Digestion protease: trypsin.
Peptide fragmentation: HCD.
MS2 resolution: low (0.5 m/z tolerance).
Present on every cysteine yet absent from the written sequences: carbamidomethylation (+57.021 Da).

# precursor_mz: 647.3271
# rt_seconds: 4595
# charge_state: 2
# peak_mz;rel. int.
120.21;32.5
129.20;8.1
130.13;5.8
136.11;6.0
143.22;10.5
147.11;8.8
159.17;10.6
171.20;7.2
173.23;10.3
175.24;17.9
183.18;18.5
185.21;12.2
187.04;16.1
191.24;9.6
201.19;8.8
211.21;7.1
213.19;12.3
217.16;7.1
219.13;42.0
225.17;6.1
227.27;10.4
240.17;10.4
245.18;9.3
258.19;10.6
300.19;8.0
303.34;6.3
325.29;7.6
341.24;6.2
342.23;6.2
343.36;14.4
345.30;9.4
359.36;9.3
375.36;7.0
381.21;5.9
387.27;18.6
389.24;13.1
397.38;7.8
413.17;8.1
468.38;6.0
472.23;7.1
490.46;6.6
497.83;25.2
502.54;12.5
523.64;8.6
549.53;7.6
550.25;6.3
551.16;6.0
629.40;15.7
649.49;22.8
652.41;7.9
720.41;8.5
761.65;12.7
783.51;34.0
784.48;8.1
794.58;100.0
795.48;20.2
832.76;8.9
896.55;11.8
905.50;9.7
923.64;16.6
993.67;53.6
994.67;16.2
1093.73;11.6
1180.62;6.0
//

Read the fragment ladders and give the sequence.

The precursor at m/z 647.3271, charge 2+, has a neutral mass of 1292.640 Da.

y-ion series, C-terminus onward, starting at 19.018 (water plus a proton):
y1 175.24: +156.22 = R
y3 387.27: +212.03 = tentatively D + P, or L/I + V, order unknown
y4 550.25: +162.98 = Y
y6 794.58: +244.33 = tentatively D + E, or F + P, or L/I + M, or M(+15.99) + P, order unknown
y7 923.64: +129.06 = E
y9 1093.73: +170.09 = tentatively A + V, or G + L/I, order unknown
y10 1180.62: +86.89 = S
Whole peptide (MH+) minus the last y ion: 113.03 = L/I

b ladder (N-terminus first), start = proton (1.007):
b2 201.19: +200.18 = tentatively A + E, or L/I + S, or T + V, order unknown
b3 258.19: +57.00 = G

Across the two ladders, b 258.19 to the complement of y 923.64: 112.82 = L/I

Together the steps give LSGLE<gap 244.33>Y<gap 212.03>R, with each open stretch written as its mass. L stands for leucine or isoleucine, which have the same mass.

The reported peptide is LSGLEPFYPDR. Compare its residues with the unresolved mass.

PF weighs 244.121, for the gap of 244.33.
PD weighs 212.080, for the gap of 212.03.
Whole peptide: calculated 1292.640 Da, measured 1292.640.

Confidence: very strong, 99%
Marked peaks:
175.24,y1
387.27,y3
550.25,y4
794.58,y6
923.64,y7
1093.73,y9
1180.62,y10
201.19,b2
258.19,b3
905.50,y7-H2O
183.18,b2-H2O
240.17,b3-H2O
173.23,a2
343.36,a4
120.21,imm(F)
136.11,imm(Y)
795.48,y6 13C